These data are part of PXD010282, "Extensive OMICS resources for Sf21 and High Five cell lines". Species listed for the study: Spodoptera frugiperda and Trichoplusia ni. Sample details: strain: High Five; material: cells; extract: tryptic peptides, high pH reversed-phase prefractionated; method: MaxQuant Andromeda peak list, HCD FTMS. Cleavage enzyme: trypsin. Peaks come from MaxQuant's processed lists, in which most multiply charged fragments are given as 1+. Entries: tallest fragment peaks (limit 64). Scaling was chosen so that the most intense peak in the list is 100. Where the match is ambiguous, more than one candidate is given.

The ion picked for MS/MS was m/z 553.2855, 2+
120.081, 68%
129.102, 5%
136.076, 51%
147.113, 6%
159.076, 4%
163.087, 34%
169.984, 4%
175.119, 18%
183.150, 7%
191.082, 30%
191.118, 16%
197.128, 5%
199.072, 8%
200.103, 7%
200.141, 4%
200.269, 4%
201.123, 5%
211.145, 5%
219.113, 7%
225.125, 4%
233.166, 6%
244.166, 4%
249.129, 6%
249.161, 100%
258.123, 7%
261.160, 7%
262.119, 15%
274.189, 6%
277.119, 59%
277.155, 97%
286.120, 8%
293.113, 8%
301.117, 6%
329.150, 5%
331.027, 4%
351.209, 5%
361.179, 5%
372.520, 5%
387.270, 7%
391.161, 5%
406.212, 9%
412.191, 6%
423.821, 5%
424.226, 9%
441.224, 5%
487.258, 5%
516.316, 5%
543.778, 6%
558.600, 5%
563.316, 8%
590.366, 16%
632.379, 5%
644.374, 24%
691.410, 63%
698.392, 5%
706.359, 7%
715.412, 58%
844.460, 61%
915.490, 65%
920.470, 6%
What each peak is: 175.119 y1+ +R, 274.189 y2+ +V, 387.270 y3+ +I, 516.316 y4+ +E, 644.374 y5+ +Q, 715.412 y6+ +A, 844.460 y7+ +E, 915.490 y8+ +A, 191.082 b1+ +[Carbamyl]-F, 262.119 b2+ +A, 391.161 b3+ +E, 698.392 y6-NH3+, 163.087 a1+, 120.081 imm F
First choice: [Carbamyl]-FAEAQEIVR
Conf.: fairly confident
Next best: none close
Modified residues: carbamylation on the N-terminus | Elemental formula: C48H76N14O16 | Intensity explained: 39% | Order taken from the database: none